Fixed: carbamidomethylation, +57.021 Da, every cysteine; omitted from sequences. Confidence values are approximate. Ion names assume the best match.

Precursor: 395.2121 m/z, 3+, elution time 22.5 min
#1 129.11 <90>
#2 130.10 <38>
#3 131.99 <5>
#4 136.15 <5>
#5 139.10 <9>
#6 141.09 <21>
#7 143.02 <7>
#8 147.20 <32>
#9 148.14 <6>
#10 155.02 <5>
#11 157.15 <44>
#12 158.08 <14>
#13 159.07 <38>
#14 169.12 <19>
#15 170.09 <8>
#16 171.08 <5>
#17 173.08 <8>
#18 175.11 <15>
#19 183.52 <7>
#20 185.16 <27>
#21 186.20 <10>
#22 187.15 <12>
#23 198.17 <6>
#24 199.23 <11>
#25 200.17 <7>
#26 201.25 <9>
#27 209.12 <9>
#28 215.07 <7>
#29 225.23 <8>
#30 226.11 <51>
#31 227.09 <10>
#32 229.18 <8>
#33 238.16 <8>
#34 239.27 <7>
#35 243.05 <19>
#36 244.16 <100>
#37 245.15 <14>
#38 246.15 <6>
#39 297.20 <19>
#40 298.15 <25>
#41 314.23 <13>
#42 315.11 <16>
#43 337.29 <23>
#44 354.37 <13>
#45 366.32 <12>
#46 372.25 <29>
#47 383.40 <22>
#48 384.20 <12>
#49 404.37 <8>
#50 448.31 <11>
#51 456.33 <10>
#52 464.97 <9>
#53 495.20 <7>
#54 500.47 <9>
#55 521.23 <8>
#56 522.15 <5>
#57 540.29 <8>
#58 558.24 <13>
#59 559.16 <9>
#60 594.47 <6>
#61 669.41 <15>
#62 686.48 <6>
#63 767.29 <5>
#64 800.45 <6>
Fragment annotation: y1 +K 147.20; y2 +P 244.16; y3 +K 372.25; y4 +W 558.24; y5 +Q 686.48; y6 +N 800.45; y8^2 +GA 464.97; y9^2 +A 500.47; b2 +SP 185.16; y1-18 129.11; y2-18 226.11; b3-18 238.16; a2 157.15; y4-18 or y10-17^2 540.29; imm. W 159.07
Match: SPAGANQWKPK
Posterior probability: 99%
Molecular formula: C53H82N16O15
Monoisotopic mass: 1182.6146 Da
Mass error: -0.1 ppm
Cleavages seen: 8 of 10
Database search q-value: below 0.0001
Order taken from the database: S1-P2, G4-A5

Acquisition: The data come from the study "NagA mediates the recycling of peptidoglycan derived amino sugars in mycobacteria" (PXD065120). The specimen is from Mycolicibacterium smegmatis. Sample details: material: whole cells; medium: Middlebrook 7H9; time: mid-exponential phase (OD600 0.8); genotype: nagA deletion mutant. The peptides come from proteins digested with trypsin. Acquired on Orbitrap Fusion. Fragment tolerance: 0.5 m/z.